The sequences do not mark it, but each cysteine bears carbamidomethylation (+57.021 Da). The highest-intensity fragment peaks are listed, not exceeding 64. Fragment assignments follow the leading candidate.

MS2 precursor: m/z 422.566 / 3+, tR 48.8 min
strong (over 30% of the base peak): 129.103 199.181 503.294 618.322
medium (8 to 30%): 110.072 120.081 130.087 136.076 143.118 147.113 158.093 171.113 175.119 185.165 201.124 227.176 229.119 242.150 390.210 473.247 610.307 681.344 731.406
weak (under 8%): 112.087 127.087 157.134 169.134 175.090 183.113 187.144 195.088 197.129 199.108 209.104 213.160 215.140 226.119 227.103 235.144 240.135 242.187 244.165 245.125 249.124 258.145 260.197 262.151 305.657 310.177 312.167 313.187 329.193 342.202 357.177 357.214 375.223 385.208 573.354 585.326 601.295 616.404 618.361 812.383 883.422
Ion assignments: y1 +R (175.12) | y3 +PG (329.19) | y5 +GS (473.25) | y6 +H (610.31) | y6++ (305.66) | y7 +A (681.34) | y8 +M (812.38) | y9 +A (883.42) | b2 +LV (213.16) | y1-NH3 (158.09) | y3-NH3 (312.17) | a2 (185.17) | a3 (242.19) | internal GLA (242.15) | H immonium (110.07) | R-NH3 immonium (112.09)
Peptide: LVGLAMAHGSPGR (prob. 99%)
PTMs: none
Formula: C54H92N18O15S
Theoretical neutral mass: 1264.6710 Da
Share of listed intensity explained: 27%
Cleavages seen: 8 of 12
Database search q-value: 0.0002
From protein: Retinol dehydrogenase 13 (Rdh13, Q8CEE7)
Organism: Mus musculus
Observed mass: 1264.676 Da
Probable second peptide in the scan: DLIKDLK (2+, m/z 422.76): y1 (147.11) | b2 (229.12) | y2 (260.20) | b3 (342.20) | y3 (375.22) | b5 (585.33) | y5 (616.40)

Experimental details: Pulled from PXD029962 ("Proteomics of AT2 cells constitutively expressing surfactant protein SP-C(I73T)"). Taxon: Mus musculus. Conditions of this sample: strain: C57BL/6J; material: isolated lung alveolar type 2 cells; genotype: Sftpc I73T knock-in (I73T/CreERT). Proteins were digested with trypsin. Measured on Q Exactive HF (HCD).